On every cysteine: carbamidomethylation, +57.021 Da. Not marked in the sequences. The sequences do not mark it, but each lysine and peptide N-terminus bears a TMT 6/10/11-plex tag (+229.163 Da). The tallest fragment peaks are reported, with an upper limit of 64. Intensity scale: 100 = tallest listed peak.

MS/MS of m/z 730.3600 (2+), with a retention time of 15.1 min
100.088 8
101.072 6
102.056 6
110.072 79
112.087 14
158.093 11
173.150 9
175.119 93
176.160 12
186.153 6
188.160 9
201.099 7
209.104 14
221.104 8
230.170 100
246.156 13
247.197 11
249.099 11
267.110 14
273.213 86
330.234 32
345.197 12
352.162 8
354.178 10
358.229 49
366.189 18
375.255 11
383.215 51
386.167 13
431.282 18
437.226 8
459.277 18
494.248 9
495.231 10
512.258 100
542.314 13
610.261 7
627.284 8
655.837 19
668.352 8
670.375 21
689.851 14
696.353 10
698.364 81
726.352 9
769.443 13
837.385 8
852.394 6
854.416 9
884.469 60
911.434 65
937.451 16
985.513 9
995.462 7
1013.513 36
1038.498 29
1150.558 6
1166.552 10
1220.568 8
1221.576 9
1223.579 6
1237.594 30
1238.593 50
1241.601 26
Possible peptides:
  QTM[+15.9949]QVDEHAR - 99%
PTMs: oxidation on M3; Formula: C56[13C]4H99N18[15N]O21S; Mass error: -2.3 ppm; Bonds covered: 9 of 9; Protein: 3-ketoacyl-CoA thiolase, mitochondrial (Acaa2, Q8BWT1); Species: Mus musculus; Precursor neutral mass: 1458.705 Da; Order not fixed by the main ion series: none
Fragment assignments:
100.088 8 ?
101.072 6 imm(Q)
102.056 6 imm(E)
110.072 79 imm(H)
112.087 14 imm(R-17)
158.093 11 y1-17
173.150 9 ?
175.119 93 y1
176.160 12 ?
186.153 6 ?
188.160 9 ?
201.099 7 ?
209.104 14 ?
221.104 8 ?
230.170 100 whole tag
246.156 13 y2
247.197 11 ?
249.099 11 ?
267.110 14 ?
273.213 86 ?
330.234 32 a1
345.197 12 ?
352.162 8 ?
354.178 10 ?
358.229 49 b1
366.189 18 y3-17
375.255 11 ?
383.215 51 y3
386.167 13 ?
431.282 18 a2
437.226 8 ?
459.277 18 b2
494.248 9 y4-18
495.231 10 y4-17
512.258 100 y4
542.314 13 b3-64
610.261 7 y5-17
627.284 8 y5
655.837 19 ?
668.352 8 ?
670.375 21 b4-64
689.851 14 ?
696.353 10 ?
698.364 81 precursor-64(2+)
726.352 9 y6
769.443 13 b5-64
837.385 8 y7-17
852.394 6 ?
854.416 9 y7
884.469 60 b6-64
911.434 65 ?
937.451 16 y8-64
985.513 9 ?
995.462 7 ?
1013.513 36 b7-64
1038.498 29 y9-64
1150.558 6 ?
1166.552 10 ?
1220.568 8 ?
1221.576 9 ?
1223.579 6 ?
1237.594 30 ?
1238.593 50 ?
1241.601 26 ?

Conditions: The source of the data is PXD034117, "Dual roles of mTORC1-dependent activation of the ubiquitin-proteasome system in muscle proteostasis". Species: Mus musculus. Sample conditions: material: skeletal muscle. Enzyme: trypsin. Instrument used: Q Exactive HF.